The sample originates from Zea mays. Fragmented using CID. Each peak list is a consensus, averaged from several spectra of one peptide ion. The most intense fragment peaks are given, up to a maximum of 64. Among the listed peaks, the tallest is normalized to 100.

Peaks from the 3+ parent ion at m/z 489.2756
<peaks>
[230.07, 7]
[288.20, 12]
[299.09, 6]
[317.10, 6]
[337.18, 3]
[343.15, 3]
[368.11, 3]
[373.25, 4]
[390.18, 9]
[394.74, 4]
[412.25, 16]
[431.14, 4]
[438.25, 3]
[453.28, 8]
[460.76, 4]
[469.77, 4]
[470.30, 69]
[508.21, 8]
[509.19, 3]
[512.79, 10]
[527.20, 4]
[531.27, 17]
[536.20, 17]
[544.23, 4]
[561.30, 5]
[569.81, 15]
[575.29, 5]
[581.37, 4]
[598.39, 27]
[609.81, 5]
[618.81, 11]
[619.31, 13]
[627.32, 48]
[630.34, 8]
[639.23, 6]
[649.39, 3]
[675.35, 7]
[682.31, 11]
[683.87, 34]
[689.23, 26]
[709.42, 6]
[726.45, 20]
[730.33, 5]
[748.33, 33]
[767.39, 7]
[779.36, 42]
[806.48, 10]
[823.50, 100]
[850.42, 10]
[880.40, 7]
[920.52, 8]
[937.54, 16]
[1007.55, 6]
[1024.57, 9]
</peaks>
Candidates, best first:
1. VLDNSNPQKPVVR (confidence 99%)
Calculated mass: 1464.8049 Da
Matched intensity: 65%
Backbone bonds with an ion: 10 of 12
Annotation: y7 at 823.50, y4 at 470.30, y11 2+ at 627.32, y12 2+ at 683.87, y5 at 598.39, y6 at 726.45, y7 2+ at 412.25, y8 at 937.54, y10 2+ at 569.81, y11-NH3 2+ isotope at 619.31, y11-NH3 2+ at 618.81, y7-NH3 at 806.48, y9 2+ at 512.79, y9 at 1024.57, y4-NH3 at 453.28, y8-NH3 at 920.52, int(DN) at 230.07, y12-NH3 2+ at 675.35, y9-NH3 at 1007.55, int(DNS-H2O) at 299.09, y6-NH3 at 709.42, int(DNS) at 317.10, y10-NH3 2+ at 561.30, y8-NH3 2+ at 460.76, int(DNSN) at 431.14, y5-NH3 at 581.37, y3 at 373.25, int(LDN) at 343.15, int(PQKPVV) at 649.39